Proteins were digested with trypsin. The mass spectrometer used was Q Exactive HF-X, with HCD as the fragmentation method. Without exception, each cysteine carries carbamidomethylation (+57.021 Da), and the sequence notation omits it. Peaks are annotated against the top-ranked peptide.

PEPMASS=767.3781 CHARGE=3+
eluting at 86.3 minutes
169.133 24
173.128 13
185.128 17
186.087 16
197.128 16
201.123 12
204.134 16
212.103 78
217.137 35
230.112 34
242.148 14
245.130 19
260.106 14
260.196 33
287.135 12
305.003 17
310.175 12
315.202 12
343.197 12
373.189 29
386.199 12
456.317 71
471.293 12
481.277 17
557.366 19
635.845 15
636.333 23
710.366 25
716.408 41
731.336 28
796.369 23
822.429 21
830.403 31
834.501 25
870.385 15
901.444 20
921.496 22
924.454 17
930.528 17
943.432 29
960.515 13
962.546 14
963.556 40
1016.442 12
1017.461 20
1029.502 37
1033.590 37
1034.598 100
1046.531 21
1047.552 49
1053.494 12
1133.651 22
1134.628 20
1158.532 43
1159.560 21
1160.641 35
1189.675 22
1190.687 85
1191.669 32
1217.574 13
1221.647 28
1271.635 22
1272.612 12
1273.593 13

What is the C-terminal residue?
K = lysine.

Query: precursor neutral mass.
2299.112 Da = 3 × (m/z − 1.00728).

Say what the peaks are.
y2 at 310.175, y6 at 796.369, y7 at 943.432, y9 at 1158.532, b3 at 343.197, b6 at 731.336, b7 at 830.403, b8 at 901.444, b9 at 1029.502, y8-H2O at 1053.494, a3 at 315.202

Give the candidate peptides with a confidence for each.
KDVMQEVAQLSQFDEELYK
How sure: very strong
Could also be: none in contention
Probably co-isolated: GTALGVAEYLTPVLK, charge 2, m/z 766.44; its peaks: b3 at 230.112, y2 at 260.196, y4 at 456.317, y5 at 557.366, y8 at 962.546, y9 at 1033.590, y11 at 1189.675